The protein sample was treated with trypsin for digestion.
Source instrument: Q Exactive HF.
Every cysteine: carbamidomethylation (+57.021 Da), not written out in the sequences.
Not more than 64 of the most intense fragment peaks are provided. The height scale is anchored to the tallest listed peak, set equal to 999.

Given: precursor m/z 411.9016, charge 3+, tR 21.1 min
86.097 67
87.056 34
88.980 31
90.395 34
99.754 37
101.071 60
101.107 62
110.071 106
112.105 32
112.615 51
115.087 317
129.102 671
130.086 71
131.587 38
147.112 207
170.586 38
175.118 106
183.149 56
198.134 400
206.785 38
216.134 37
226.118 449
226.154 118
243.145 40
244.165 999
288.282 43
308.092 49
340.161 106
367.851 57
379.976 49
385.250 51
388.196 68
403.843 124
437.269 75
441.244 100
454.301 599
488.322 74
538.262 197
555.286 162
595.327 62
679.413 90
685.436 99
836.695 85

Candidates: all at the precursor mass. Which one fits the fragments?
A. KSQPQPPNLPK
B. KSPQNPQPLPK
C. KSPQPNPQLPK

B
Matched b and y ions: 4 for A, 7 for B and 4 for C.

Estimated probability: 0.99
Assigned peaks:
| m/z | ion |
|---|---|
| 147.112 | y1 |
| 244.165 | y2 |
| 454.301 | y4 |
| 679.413 | y6 |
| 216.134 | b2 |
| 441.244 | b4 |
| 555.286 | b5 |
| 129.102 | y1-18 |
| 130.086 | y1-17 |
| 226.154 | y2-18 |
| 437.269 | y4-17 |
| 538.262 | b5-17 |
| 101.107 | a1 |
| 226.118 | internal-PQ |
| 340.161 | internal-PQN |
| 86.097 | imm L/I |
| 87.056 | imm N |
| 101.071 | imm Q |